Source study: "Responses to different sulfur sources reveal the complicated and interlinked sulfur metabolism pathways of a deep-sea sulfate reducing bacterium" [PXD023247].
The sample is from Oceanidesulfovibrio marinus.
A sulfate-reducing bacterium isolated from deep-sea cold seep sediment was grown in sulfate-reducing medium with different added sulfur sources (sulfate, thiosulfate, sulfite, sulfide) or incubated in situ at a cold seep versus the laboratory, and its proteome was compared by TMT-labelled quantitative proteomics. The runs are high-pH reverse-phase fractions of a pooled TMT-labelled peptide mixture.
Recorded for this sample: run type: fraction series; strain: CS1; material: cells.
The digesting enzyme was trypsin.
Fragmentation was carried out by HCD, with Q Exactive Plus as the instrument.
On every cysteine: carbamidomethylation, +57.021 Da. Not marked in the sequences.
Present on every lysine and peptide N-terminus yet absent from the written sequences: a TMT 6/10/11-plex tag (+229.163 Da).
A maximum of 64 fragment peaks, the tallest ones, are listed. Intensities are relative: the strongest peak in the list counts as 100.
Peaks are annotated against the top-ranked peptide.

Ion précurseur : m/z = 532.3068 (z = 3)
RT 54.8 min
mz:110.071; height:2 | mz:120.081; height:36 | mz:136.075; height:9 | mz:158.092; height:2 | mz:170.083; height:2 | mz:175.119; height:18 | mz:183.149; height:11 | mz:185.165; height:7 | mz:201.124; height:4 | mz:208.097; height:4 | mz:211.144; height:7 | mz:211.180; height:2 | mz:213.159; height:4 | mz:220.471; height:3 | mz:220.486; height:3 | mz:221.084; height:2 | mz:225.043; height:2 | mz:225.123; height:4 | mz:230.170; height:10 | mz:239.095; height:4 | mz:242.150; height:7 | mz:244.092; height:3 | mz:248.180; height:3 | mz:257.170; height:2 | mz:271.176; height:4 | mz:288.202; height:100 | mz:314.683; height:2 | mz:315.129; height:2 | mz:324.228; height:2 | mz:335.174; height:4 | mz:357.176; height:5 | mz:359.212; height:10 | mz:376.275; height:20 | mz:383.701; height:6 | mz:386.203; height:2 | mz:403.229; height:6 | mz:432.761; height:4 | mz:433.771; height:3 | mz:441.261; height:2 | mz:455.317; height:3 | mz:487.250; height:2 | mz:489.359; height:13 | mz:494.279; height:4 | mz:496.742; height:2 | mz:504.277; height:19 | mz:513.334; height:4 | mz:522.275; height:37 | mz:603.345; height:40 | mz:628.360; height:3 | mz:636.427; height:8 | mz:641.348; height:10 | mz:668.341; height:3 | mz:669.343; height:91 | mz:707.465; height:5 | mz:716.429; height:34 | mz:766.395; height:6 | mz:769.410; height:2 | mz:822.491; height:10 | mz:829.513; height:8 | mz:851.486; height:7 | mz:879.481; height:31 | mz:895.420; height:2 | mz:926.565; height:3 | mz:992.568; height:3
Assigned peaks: y1 (175.119); y2 (288.202); y3 (403.229); y4 (504.277); y5 (603.345); y6 (716.429); y7 (829.513); y8 (926.565); b1 (359.212); b2 (522.275); b3 (669.343); b4 (766.395); b5 (879.481); b6 (992.568); y1-NH3 (158.092); y2-NH3 (271.176); y3-NH3 (386.203); y4-NH3 (487.250); a2 (494.279); a3 (641.348); a5 (851.486); int. PL-CO (183.149); int. IV-CO (185.165); int. VT (201.124); int. PL (211.144); int. IV (213.159); int. PLI (324.228); immonium F (120.081); immonium Y (136.075); intact tag (230.170)
First choice: EYFPLIVTDIR
Estimated confidence: 99%
Other possibilities: none close
Chemical formula: C73[13C]4H120N15[15N]O20
Calculated monoisotopic mass: 1593.8969 Da
Intensity explained: 78%
Order not shown by the fragments: none